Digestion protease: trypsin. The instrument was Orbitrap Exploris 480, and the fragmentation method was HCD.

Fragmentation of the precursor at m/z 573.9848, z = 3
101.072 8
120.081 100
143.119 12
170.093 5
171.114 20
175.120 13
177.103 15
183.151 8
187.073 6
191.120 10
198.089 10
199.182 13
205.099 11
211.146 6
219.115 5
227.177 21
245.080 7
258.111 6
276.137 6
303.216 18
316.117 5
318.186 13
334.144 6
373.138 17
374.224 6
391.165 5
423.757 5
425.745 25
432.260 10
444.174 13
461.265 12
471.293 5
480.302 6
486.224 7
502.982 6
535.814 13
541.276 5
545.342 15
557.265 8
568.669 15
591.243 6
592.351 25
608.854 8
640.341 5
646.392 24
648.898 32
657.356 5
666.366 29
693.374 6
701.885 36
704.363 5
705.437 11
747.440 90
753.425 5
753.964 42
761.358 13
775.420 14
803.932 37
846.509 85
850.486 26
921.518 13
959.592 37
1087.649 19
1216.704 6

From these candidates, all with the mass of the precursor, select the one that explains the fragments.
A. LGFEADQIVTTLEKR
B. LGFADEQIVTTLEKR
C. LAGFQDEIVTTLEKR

Answer: B

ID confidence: 0.99
Assigned peaks: Imm-Q (101.07), Imm-F (120.08), a(2) (143.12), b(2) (171.11), y(1) (175.12), internal-GF-CO (177.10), internal-AD (187.07), internal-FA-CO (191.12), internal-GF (205.10), internal-FA (219.12), internal-DE (245.08), internal-EQ (258.11), internal-GFA (276.14), y(2) (303.22), internal-ADE (316.12), b(3) (318.19), internal-FAD (334.14), internal-DEQ (373.14), y(6)(2+) (374.22), internal-GFAD (391.17), y(7)(2+) (423.76), y(3) (432.26), internal-ADEQ (444.17), y(8)-H2O(2+) (471.29), y(8)(2+) (480.30), internal-DEQI (486.22), y(9)-NH3(2+) (535.81), y(4) (545.34), y(10)(2+) (608.85), y(5) (646.39), y(11)-H2O(2+) (657.36), y(11)(2+) (666.37), y(12)-NH3(2+) (693.37), y(12)(2+) (701.89), y(6) (747.44), b(7) (761.36), y(13)(2+) (775.42), y(14)(2+) (803.93), y(7) (846.51), y(8) (959.59), y(9) (1087.65), y(10) (1216.70)